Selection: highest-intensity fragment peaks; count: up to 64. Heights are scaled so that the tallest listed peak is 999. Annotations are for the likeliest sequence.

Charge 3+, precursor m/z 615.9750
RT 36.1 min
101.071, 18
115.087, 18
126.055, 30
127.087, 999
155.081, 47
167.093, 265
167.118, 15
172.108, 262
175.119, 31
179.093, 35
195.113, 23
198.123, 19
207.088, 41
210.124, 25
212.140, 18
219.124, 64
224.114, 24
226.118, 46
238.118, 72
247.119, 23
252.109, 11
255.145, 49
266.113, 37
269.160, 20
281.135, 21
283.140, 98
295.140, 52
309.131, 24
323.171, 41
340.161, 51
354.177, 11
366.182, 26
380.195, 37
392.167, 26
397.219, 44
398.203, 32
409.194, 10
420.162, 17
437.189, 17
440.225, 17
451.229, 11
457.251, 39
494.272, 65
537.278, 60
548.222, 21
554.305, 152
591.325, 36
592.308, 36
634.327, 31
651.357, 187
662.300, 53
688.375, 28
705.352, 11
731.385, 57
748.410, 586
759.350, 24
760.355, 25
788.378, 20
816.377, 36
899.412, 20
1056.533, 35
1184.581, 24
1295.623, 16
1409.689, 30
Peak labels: y(1) at 175.119, y(4) at 457.251, y(5) at 554.305, y(6) at 651.357, y(7) at 748.410, y(13)(2+) at 705.352, b(2) at 195.113, b(4) at 323.171, b(5) at 380.195, y(4)-17 at 440.225, y(5)-17 at 537.278, y(6)-17 at 634.327, y(7)-17 at 731.385, a(2) at 167.118, internal PGA at 226.118, internal PQG at 283.140, internal PGAGG at 340.161, Q immonium at 101.071
Likeliest peptide: PPGAGGGLLMC[Carbamidomethyl]SPPPPQGR
Match confidence: secure, 99%
Modified residues: carbamidomethylation on C11 | Mass error: +0.3 ppm | Intensity explained: 35% | Bond coverage: 9 of 18 | Residues the ladder does not order: G3-A4, G7-S12, P16-G18

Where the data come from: Taxon: Homo sapiens. Sample conditions: material: induced sputum supernatant. Peptide fragmentation: HCD.